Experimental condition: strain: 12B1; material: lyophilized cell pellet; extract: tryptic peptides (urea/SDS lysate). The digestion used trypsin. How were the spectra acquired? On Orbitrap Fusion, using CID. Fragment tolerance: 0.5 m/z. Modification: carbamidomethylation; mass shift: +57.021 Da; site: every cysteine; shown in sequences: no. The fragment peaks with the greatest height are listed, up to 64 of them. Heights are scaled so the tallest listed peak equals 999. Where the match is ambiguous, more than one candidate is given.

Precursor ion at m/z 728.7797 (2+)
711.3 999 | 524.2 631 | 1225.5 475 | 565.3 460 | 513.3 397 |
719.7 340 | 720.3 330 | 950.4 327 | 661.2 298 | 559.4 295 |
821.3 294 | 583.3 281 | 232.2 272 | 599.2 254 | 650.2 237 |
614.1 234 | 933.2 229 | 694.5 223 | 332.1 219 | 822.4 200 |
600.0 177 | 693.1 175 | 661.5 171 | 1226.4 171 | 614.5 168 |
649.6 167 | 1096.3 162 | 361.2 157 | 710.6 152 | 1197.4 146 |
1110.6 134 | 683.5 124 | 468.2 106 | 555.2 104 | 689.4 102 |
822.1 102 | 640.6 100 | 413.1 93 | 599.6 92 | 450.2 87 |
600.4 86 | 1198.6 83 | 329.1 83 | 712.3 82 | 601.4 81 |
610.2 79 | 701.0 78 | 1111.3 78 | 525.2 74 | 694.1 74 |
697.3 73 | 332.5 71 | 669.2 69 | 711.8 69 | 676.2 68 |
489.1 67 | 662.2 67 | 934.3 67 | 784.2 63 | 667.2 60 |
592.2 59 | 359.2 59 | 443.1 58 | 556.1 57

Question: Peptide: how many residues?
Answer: It contains 12 residues.

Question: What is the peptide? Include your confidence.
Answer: ASTSCECHYEGR (confidence 0.99)

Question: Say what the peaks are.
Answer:
ion	m/z
y2 or a3	232.2
b4-H2O	329.1
y3	361.2
b5-H2O	489.1
y4	524.2
y4 iso1	525.2
y9++	599.2
y5	661.2
precursor-H2O++	719.7
y6	821.3
b8	933.2
b8 iso1	934.3
y7	950.4
b9	1096.3
y8	1110.6
y9	1197.4
b10	1225.5
b10 iso1	1226.4

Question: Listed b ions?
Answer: b8, b9 and b10.

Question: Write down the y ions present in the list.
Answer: y3, y4, y5, y6, y7, y8 and y9.

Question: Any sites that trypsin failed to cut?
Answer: No, none.